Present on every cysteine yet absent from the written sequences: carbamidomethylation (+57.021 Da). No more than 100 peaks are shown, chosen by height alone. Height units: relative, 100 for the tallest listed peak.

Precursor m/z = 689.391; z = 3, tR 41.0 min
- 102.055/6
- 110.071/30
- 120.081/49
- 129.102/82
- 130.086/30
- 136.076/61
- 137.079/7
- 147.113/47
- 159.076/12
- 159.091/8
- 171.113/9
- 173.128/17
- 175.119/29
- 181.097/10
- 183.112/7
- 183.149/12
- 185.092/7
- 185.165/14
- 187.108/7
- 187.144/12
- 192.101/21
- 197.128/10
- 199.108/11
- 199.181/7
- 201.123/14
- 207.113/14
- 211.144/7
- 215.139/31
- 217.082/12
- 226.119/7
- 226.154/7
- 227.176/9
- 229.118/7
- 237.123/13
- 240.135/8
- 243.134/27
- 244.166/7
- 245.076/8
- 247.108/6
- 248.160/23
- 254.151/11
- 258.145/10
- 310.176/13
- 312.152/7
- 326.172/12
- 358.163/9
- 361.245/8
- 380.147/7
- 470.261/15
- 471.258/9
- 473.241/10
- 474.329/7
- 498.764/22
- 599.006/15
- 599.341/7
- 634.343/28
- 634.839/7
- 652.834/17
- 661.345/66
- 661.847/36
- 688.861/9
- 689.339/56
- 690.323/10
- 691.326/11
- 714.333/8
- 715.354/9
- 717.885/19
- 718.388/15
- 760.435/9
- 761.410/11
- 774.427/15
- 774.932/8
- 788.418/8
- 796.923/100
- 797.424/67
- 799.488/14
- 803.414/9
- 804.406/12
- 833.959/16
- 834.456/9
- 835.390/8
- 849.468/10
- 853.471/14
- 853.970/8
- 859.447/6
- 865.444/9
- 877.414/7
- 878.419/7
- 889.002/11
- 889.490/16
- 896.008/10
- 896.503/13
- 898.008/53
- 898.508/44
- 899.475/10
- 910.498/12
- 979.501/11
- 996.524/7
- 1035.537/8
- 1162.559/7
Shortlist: {"ASLPTVSSRPRDPLDILTK": "99%"}
PTMs: none
Theoretical neutral mass: 2065.1532 Da
Neutral mass: 2065.151 Da
Residues whose order the peaks leave open: A1-S2, P4-T5, V6-D12, P13-D15
Identified fragments:
mz,ion
147.113,y1 +K
248.160,y2 +T
361.245,y3 +L
474.329,y4 +I
799.488,y7 +PLD
898.008,y16²⁺
599.006,y16³⁺
159.076,b2 +AS
470.261,b5 +LPT
634.343,b12²⁺
796.923,b15²⁺ +PLD
853.471,b16²⁺ +I
129.102,y1-H2O
130.086,y1-NH3
896.503,y8-H2O
889.002,y16-H2O²⁺
889.490,y16-NH3²⁺
254.151,b3-H2O
244.166,a3
326.172,int(DPL)
599.341,y16³⁺ iso1
634.839,b12²⁺ iso1
797.424,b15²⁺ iso1
853.970,b16²⁺ iso1
898.508,y16²⁺ iso1

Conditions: The sample: run type: standard. Dissociation method: HCD. Sample: chemically synthesised peptides.